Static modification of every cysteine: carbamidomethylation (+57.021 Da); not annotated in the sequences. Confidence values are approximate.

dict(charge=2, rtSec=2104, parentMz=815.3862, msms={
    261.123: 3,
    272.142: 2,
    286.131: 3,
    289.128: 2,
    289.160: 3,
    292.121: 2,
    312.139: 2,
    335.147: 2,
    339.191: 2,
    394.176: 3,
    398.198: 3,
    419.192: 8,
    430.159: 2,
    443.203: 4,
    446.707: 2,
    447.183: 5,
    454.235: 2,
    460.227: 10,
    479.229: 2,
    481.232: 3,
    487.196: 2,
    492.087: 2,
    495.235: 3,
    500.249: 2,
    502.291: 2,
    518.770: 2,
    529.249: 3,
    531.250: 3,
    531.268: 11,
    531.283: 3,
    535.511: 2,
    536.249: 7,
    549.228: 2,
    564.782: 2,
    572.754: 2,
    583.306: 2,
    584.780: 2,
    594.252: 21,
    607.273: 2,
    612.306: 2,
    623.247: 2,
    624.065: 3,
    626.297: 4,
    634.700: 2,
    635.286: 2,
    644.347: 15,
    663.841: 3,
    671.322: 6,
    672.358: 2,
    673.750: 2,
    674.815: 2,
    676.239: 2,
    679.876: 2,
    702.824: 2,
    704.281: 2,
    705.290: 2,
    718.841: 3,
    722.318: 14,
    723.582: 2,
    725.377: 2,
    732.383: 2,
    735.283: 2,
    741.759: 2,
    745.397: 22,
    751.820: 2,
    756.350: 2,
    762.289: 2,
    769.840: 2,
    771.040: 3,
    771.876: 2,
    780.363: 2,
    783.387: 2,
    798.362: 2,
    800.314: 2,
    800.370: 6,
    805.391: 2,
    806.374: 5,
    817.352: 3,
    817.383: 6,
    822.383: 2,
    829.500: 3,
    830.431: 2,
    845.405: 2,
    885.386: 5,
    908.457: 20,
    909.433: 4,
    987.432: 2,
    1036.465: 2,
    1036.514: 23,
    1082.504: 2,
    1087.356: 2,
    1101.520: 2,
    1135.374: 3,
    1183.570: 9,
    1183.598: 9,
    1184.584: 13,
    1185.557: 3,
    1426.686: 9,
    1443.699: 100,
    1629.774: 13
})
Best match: ADPYFQYTLANGGGR (0.99)
Mods: none
Monoisotopic mass: 1628.7583 Da
Bonds covered: 9 of 14
Source protein: TonB-dependent receptor (CCNA_00210, A0A0H3C4Q2)
Location: 326-340
Protein's organism: Caulobacter vibrioides
Precursor neutral mass: 1628.758 Da
Fragment matches:
- 1443.699: y13
- 1036.514: y10
- 745.397: y8
- 594.252: b5
- 908.457: y9
- 644.347: y7
- 722.318: b6
- 1629.774: p
- 531.268: y6
- 460.227: y5
- 1183.598: y11
- 1426.686: y13-NH3
- 419.192: a4
- 536.249: internal PYFQ
- 447.183: b4
- 885.386: b7
- 806.374: p-H2O^2+
- 443.203: y5-NH3
- 289.160: y3
- 261.123: internal PY
- 518.770: y10^2+
- 1082.504: b9-NH3
- 705.290: b6-NH3

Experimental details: Sample: Caulobacter vibrioides NA1000. Proteolysis was carried out with trypsin. Data acquired on timsTOF Pro.